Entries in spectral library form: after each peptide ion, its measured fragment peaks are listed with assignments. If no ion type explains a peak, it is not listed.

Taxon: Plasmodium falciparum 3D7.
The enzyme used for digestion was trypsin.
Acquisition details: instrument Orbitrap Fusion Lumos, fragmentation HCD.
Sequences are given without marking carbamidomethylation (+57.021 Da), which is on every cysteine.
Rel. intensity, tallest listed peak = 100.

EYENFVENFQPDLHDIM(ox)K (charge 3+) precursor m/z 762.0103
* 1095.519 -> 11.5 y9-NH3
* 984.481 -> 100.0 y8
* 920.483 -> 47.1 y8-CH4SO
* 772.404 -> 13.0 y6
* 751.847 -> 8.3 y12++
* 691.341 -> 15.4 int(PDLHDI)
* 665.257 -> 20.6 b5-H2O
* 659.318 -> 14.3 y5
* 578.256 -> 18.8 int(PDLHD)
* 548.266 -> 12.0 y9-NH3++
* 522.262 -> 11.2 y4
* 518.188 -> 14.7 b4-H2O
* 492.744 -> 19.2 y8++
* 407.232 -> 8.7 y3
* 404.145 -> 15.0 b3-H2O
* 391.161 -> 23.8 int(ENF)
* 390.176 -> 12.0 int(NFQ)
* 373.150 -> 20.1 int(ENF-H2O)
* 343.162 -> 14.2 int(VEN)
* 294.148 -> 13.9 y2
* 293.114 -> 25.3 b2
* 276.135 -> 11.6 int(FQ)
* 275.103 -> 34.2 b2-H2O
* 265.118 -> 95.8 a2
* 262.119 -> 23.4 int(NF)
* 244.093 -> 46.1 int(EN)
* 234.124 -> 31.1 int(NF-CO)
* 229.118 -> 13.9 int(VE)
* 226.083 -> 17.5 int(EN-H2O)
* 147.113 -> 11.2 y1
* 136.076 -> 41.1 Imm-Y
* 120.081 -> 72.8 Imm-F
* 102.055 -> 41.9 a1
* 101.071 -> 11.6 Imm-Q
Match confidence: 99%

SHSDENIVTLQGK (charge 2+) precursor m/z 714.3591
* 1203.621 -> 27.9 y11
* 1186.604 -> 3.5 y11-NH3
* 1116.592 -> 6.2 y10
* 1078.515 -> 4.3 b10-H2O
* 1001.570 -> 3.9 y9
* 983.437 -> 9.0 b9
* 965.433 -> 11.6 b9-H2O
* 882.396 -> 12.7 b8
* 783.326 -> 23.8 b7
* 765.317 -> 4.6 b7-H2O
* 755.331 -> 6.1 a7
* 705.353 -> 7.4 prec-H2O++
* 670.843 -> 8.9 y12++
* 670.243 -> 19.2 b6
* 662.336 -> 4.3 y12-NH3++
* 645.393 -> 11.9 y6
* 556.201 -> 6.1 b5
* 546.324 -> 23.7 y5
* 492.224 -> 5.4 b9++
* 483.219 -> 4.5 b9-H2O++
* 446.152 -> 4.5 int(SDEN)
* 445.278 -> 13.2 y4
* 427.157 -> 5.3 b4
* 332.193 -> 22.8 y3
* 315.166 -> 17.8 y3-NH3
* 314.182 -> 10.2 y3-H2O
* 312.131 -> 13.3 b3
* 225.098 -> 100.0 b2
* 204.134 -> 28.1 y2
* 197.103 -> 21.4 a2
* 186.124 -> 3.6 y2-H2O
* 147.113 -> 6.8 y1
* 129.102 -> 7.9 y1-H2O
* 110.071 -> 9.3 Imm-H
* 101.071 -> 5.8 Imm-Q
Match confidence: 99%

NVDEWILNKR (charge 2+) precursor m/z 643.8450
* 1073.573 -> 70.6 y8
* 1056.556 -> 5.6 y8-NH3
* 1055.561 -> 2.9 y8-H2O
* 958.547 -> 21.3 y7
* 940.542 -> 2.9 y7-H2O
* 829.505 -> 31.0 y6
* 635.338 -> 2.3 prec-NH3++
* 587.326 -> 2.5 y9++ M+1
* 586.825 -> 2.3 y9++
* 544.237 -> 2.1 int(DEWI)
* 537.290 -> 5.7 y8++
* 530.342 -> 27.8 y4
* 513.319 -> 2.3 y4-NH3
* 479.772 -> 2.1 y7++
* 470.772 -> 3.9 y7-H2O++
* 458.188 -> 8.8 b4
* 431.156 -> 5.2 int(DEW)
* 417.257 -> 11.4 y3
* 415.255 -> 4.0 y6++
* 400.229 -> 2.8 y3-NH3
* 344.145 -> 2.1 int(VDE)
* 329.146 -> 12.9 b3
* 312.119 -> 4.6 b3-NH3
* 303.214 -> 4.3 y2
* 245.077 -> 5.3 int(DE)
* 215.103 -> 3.1 int(VD)
* 214.119 -> 27.9 b2
* 197.092 -> 2.4 b2-NH3
* 187.108 -> 2.5 int(VD-CO)
* 186.124 -> 100.0 a2
* 175.119 -> 14.2 y1
* 159.092 -> 14.0 Imm-W
Match confidence: 99%